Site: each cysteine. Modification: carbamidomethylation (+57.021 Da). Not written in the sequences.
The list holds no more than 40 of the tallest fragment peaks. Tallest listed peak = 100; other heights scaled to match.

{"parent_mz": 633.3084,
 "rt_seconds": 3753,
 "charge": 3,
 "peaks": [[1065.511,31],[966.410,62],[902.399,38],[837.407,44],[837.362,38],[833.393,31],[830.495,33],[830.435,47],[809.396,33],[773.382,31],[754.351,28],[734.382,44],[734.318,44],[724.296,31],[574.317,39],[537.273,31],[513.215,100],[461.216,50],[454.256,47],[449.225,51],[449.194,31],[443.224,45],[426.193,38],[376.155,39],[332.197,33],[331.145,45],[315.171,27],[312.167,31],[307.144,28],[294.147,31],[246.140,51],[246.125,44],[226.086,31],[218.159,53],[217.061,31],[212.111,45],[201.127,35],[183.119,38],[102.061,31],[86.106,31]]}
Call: M[Oxidation]DIHPNLEVVCLENAK (0.99)
Formula: C80H132N22O27S2
Mass error: -2.1 ppm
Explained intensity: 35%
Backbone bonds with an ion: 8 of 15
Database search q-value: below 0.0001
Observed mass: 1896.903 Da
Stretches of unproven order: M1-I3, P5-N6, V10-C11, L12-E13, N14-K16
Peaks accounted for: 332.197 -> y3; 574.317 -> y5; 833.393 -> y7; 376.155 -> b3; 513.215 -> b4; 724.296 -> b6; 837.407 -> b7; 966.410 -> b8; 1065.511 -> b9; 201.127 -> y2-NH3; 315.171 -> y3-NH3; 443.224 -> y4-H2O; 809.396 -> y14-H2O++

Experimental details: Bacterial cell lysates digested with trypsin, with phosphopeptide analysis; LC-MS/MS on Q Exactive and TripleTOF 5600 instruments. Conditions of this sample: organism: Helicobacter pylori. The sample was digested using trypsin.